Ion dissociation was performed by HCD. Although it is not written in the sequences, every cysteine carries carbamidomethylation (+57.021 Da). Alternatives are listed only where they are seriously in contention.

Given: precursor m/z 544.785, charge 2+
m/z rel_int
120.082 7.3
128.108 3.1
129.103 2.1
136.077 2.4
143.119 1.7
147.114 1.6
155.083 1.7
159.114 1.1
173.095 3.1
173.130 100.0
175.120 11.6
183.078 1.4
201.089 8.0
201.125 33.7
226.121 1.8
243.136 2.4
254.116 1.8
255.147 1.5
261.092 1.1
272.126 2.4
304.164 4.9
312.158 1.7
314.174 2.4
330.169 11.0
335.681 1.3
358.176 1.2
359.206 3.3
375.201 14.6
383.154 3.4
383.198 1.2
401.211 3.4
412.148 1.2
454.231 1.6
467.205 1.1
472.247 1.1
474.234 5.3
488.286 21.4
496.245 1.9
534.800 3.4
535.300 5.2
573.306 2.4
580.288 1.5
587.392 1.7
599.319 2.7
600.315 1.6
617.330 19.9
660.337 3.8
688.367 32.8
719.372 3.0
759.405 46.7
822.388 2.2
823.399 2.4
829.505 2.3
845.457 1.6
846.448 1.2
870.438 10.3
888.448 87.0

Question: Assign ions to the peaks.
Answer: 175.120 y1, 304.164 y2, 375.201 y3, 488.286 y4, 617.330 y5, 688.367 y6, 759.405 y7, 888.448 y8, 201.125 b2, 330.169 b3, 472.247 b5, 358.176 y3-NH3, 599.319 y5-H2O, 335.681 y6-H2O++, 870.438 y8-H2O, 312.158 b3-H2O, 383.198 b4-H2O, 454.231 b5-H2O, 173.130 a2, 173.095 internal EA-CO, 183.078 internal EA-H2O, 201.089 internal EA, 243.136 internal IE, 254.116 internal EAA-H2O, 272.126 internal EAA, 314.174 internal IEA

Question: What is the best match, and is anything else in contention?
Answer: SIEAAELAER (confidence 0.99)

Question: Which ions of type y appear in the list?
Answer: y1, y2, y3, y4, y5, y6, y7 and y8.